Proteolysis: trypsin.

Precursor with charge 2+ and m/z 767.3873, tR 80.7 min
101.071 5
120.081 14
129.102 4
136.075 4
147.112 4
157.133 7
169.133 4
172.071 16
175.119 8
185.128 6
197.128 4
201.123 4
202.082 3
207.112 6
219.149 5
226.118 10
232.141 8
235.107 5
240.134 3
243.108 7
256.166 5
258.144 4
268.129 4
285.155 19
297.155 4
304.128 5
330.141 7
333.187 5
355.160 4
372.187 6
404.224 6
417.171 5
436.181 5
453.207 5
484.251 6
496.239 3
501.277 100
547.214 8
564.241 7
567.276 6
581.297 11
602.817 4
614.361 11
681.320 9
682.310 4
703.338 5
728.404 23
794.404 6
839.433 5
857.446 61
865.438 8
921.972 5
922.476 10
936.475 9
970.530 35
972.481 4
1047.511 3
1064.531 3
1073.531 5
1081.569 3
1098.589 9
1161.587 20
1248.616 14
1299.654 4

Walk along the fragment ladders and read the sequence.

In neutral form, the 2+ precursor at m/z 767.3873 has a mass of 1532.760 Da.

With water plus a proton (19.018) as the starting point, the y ladder from the C-terminus reads:
y1 175.119: +156.101 = R
y2 232.141: +57.022 = G
y3 333.187: +101.046 = T
y4 404.224: +71.037 = A
y5 501.277: +97.053 = P
y6 614.361: +113.084 = L/I
y7 728.404: +114.043 = N
y8 857.446: +129.042 = E
y9 970.530: +113.084 = L/I
y10 1098.589: +128.059 = Q
y12 1299.654: +201.065 = a gap consistent with N + S
From the final y ion to the whole peptide (MH+): 234.11 = a gap consistent with A + Y, or F + S, or H + P

Beginning at a proton (1.007), read the b ions from the N-terminus:
b2 235.107: +234.100 = a gap consistent with A + Y, or F + S, or H + P
b4 436.181: +201.074 = a gap consistent with N + S
b5 564.241: +128.060 = Q

Result: [gap 234.100][gap 201.074]QLENLPATGR, incomplete where a mass is shown. Any L could be I.

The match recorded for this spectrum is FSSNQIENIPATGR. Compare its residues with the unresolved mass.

234.100 Da is FS, whose residues add up to 234.100.
201.074 Da is SN, whose residues add up to 201.075.
Whole peptide: calculated 1532.758 Da, measured 1532.760.

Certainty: 0.99
Interpreted peaks: 101.07 -> Imm-Q, 120.08 -> Imm-F, 175.12 -> y1+, 202.08 -> int(SN), 207.11 -> a2+, 232.14 -> y2+, 235.11 -> b2+, 243.11 -> int(NQ), 304.13 -> b3-H2O+, 330.14 -> int(SNQ), 333.19 -> y3+, 404.22 -> y4+, 417.17 -> int(SSNQ), 436.18 -> b4+, 484.25 -> y5-NH3+, 501.28 -> y5+, 547.21 -> b5-NH3+, 564.24 -> b5+, 614.36 -> y6+, 728.40 -> y7+, 839.43 -> y8-H2O+, 857.45 -> y8+, 970.53 -> y9+, 1081.57 -> y10-NH3+, 1098.59 -> y10+, 1299.65 -> y12+